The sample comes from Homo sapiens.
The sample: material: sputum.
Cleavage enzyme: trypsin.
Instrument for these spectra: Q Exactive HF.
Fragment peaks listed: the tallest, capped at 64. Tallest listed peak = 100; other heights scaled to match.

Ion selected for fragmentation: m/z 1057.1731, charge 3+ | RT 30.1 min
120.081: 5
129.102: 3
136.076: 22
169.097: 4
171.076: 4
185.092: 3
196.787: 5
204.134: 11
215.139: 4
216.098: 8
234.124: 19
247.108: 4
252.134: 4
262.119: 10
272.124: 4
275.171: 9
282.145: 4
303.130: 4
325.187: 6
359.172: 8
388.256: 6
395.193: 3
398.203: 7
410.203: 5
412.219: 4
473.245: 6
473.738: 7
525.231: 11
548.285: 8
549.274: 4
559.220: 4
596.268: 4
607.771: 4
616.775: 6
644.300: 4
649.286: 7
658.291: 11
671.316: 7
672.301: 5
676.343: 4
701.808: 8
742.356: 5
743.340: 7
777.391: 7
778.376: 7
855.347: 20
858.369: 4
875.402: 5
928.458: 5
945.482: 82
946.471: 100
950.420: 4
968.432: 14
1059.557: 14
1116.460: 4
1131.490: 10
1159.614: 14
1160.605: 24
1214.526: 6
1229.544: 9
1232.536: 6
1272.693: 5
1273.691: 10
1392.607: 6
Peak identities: y2 +GK 204.134, y3 +A 275.171, y4 +L 388.256, y5 +C(cam) 548.285, y7 +TQ(deam) 778.376, y9 +PA 946.471, y9++ 473.738, y10 +L 1059.557, y11 +T 1160.605, y12 +L 1273.691, b2 +NF 262.119, b3 +P 359.172, b6 +PSQ 671.316, b11 1116.460, b12 +L 1229.544, b13 +Y 1392.607, y1-H2O 129.102, y9-H2O 928.458, a2 234.124, int. PA 169.097, int. PS 185.092, int. LT 215.139, int. SQ 216.098, int. PPS 282.145, int. SSQ 303.130, int. PPSQ 410.203, int. PPSQD 525.231, int. PATQ(deam)C(cam) 559.220, int. PPSQDA 596.268, int. PATQ(deam)C(cam)L 672.301, immonium F 120.081, immonium Y 136.076
Peptide: NFPPSQDASGDLYTTSSQLTLPATQ(deam)C(cam)LAGK
Chance of being right: 35%
Could also be: NFPPSQDASGDLYTTSSQLTLPATQC(cam)LAGK picked at isotope +1 [30%]; NFPPSQDASGDLYTTSSQ(deam)LTLPATQC(cam)LAGK [5%]
Neutral mass: 3168.497 Da